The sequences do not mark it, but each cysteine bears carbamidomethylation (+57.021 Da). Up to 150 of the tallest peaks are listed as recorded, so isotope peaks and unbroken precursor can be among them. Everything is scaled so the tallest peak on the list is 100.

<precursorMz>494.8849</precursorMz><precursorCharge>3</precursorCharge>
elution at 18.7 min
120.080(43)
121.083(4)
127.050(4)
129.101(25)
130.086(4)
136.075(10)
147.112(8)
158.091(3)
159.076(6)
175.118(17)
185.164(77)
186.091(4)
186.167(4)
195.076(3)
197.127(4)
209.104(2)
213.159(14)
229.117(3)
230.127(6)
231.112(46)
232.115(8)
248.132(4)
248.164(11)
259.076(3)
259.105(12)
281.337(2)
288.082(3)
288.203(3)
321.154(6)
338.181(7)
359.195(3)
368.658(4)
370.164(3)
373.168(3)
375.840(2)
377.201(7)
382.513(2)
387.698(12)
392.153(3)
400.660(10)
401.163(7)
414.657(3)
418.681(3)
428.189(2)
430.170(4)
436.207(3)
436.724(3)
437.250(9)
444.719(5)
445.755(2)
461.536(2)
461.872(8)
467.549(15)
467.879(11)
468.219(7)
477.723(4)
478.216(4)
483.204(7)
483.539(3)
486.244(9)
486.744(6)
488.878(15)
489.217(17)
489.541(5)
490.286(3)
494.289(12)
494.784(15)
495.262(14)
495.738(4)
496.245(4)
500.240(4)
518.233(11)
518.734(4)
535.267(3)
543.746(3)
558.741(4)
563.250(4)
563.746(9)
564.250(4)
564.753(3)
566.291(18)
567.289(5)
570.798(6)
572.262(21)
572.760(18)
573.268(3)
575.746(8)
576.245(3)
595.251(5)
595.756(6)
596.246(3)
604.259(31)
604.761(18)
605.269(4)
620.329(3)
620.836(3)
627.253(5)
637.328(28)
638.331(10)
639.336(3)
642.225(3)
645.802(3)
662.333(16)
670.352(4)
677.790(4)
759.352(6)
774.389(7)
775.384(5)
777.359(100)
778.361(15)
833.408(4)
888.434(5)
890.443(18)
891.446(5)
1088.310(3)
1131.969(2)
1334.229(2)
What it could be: {"QFGDM[+15.9949]NHAEVYR": "confident"}
Modified residues: oxidation on M5
Elemental formula: C63H91N19O21S
Calculated monoisotopic mass: 1481.6358 Da
Explained intensity: 36%
Backbone bonds with an ion: 11 of 11
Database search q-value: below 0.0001
From protein: Intron-binding protein aquarius (emb-4, Q9U1Q7)
Position in protein: 372-383
Stretches of unproven order: none
Peak annotations: 120.080 immonium F, 121.083 immonium F 13C, 136.075 immonium Y, 158.091 y1-NH3+, 175.118 y1+, 259.105 b2-NH3+, 321.154 y2-NH3+, 338.181 y2+, 387.698 y6++, 414.657 b7-H2O++, 430.170 b4-H2O+, 436.207 y7-NH3++, 437.250 y3+, 444.719 y7++, 488.878 prec-H2O+++, 489.217 prec-H2O+++ 13C, 518.233 y8++, 518.734 y8++ 13C, 543.746 y9-CH4SO++, 566.291 y4+, 567.289 y4+ 13C, 572.262 y10-CH4SO++, 572.760 y10-CH4SO++ 13C, 575.746 y9++, 576.245 y9++ 13C, 595.251 y10-H2O++, 595.756 y10-H2O++ 13C, 604.259 y10++, 604.761 y10++ 13C, 637.328 y5+, 638.331 y5+ 13C, 639.336 y5+ 13C2, 677.790 y11++, 774.389 y6+, 888.434 y7+

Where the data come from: Sample origin: Caenorhabditis elegans. The sample: material: embryos; treatment: heat stress (26 °C); extract: GFP-Trap immunoprecipitation. Digested with trypsin. Fragmentation was carried out by HCD, with Orbitrap Exploris 480 as the instrument.